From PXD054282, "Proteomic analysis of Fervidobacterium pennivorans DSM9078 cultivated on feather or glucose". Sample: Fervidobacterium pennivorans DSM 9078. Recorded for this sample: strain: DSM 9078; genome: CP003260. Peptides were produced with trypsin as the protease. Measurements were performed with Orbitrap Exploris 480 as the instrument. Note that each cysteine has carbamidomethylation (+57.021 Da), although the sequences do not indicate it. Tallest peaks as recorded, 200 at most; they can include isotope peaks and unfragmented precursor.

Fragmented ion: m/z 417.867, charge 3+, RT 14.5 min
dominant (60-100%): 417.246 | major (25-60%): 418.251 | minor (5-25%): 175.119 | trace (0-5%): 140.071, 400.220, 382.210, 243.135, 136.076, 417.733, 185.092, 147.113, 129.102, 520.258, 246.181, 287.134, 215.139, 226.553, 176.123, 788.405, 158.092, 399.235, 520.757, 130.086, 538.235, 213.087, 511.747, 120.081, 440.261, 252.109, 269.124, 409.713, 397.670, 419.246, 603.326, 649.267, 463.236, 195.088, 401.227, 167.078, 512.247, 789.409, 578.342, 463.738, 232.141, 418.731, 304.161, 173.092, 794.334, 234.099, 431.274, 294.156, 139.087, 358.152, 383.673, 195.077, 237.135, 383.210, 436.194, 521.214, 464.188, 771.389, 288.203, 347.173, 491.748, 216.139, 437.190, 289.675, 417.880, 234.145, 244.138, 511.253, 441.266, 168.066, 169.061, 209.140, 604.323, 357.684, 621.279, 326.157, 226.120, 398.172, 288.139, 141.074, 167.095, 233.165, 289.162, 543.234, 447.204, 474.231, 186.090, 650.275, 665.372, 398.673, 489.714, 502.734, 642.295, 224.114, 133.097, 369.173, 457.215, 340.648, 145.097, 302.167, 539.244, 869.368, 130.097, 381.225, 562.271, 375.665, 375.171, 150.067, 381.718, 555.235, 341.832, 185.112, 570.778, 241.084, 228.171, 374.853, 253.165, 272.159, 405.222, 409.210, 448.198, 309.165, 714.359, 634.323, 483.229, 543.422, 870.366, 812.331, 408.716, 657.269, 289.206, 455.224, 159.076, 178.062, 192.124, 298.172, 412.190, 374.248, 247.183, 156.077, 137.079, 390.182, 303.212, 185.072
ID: [Gln->pyro-Glu]-QTGGHGQYGHVK
P(correct): 99%
Competing matches: n/a
Calculated monoisotopic mass: 1250.5792 Da
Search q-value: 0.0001
Protein match: Elongation factor G (Ferpe_0029, H9U9J8)
Location: 483-494
Labelled peaks: 136.08 immonium Y, 185.09 a2, 147.11 y1, 129.10 y1-H2O, 520.26 y10^2, 246.18 y2, 788.41 y7, 520.76 y10^2+i, 130.09 y1-NH3, 213.09 b2, 511.75 y10-NH3^2, 440.26 y4, 252.11 internal-GGH, 603.33 y5, 649.27 b7, 463.24 y8^2, 512.25 y10-NH3^2+i, 789.41 y7+i, 463.74 y8^2+i, 294.16 internal-GHV, 358.15 internal-YGH, 195.08 b2-H2O, 436.19 a5, 521.21 b6, 464.19 b5, 347.17 y10^3, 491.75 y9^2, 441.27 y4+i, 357.68 y6-NH3^2, 621.28 a7, 650.28 b7+i, 302.17 y5^2, 562.27 y11-NH3^2, 570.78 y11^2, 228.17 y2-H2O, 714.36 y6-NH3, 483.23 y9-NH3^2, 812.33 b8, 192.12 y3^2, 412.19 p-NH3^3, 247.18 y2+i, 137.08 immonium Y+i